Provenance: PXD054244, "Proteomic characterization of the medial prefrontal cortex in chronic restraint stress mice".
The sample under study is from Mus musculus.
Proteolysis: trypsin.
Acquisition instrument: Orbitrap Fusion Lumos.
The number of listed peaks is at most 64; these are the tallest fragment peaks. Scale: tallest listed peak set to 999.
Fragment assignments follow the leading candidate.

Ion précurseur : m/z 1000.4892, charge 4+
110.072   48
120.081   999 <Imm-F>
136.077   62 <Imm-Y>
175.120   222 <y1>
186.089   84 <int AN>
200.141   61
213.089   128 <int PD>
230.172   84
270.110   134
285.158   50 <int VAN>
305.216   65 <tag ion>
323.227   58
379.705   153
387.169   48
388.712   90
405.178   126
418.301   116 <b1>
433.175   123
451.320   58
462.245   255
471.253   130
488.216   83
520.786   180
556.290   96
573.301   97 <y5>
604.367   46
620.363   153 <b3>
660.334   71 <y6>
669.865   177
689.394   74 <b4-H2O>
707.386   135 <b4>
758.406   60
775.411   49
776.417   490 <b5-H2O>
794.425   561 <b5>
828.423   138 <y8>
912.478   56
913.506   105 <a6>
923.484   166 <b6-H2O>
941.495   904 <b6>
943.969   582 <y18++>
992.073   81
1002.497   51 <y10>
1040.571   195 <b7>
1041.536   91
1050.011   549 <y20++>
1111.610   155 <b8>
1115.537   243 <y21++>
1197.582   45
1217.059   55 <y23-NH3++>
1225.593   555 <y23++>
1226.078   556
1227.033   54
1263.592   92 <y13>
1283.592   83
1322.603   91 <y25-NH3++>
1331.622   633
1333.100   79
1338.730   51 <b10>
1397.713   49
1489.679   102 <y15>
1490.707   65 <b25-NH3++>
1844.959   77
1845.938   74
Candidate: [TMTpro]-LSDSSFVANLPNGYMPDLQRPESSSSSPASPATER
Conf.: 99%
Chemical formula: C164[13C]7H269N45[15N]2O61S
Calculated monoisotopic mass: 3997.9288 Da
Precursor error: -0.3 ppm
Intensity explained: 65%
Backbone bonds with an ion: 19 of 34
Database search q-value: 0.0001
Protein's organism: Mus musculus
Precursor neutral mass: 3997.928 Da
Order not fixed by the main ion series: S2-D3, N9-L10, P11-N12, G13-Y14, P16-D17, L18-R20, P21-E22, P28-A29, P31-E34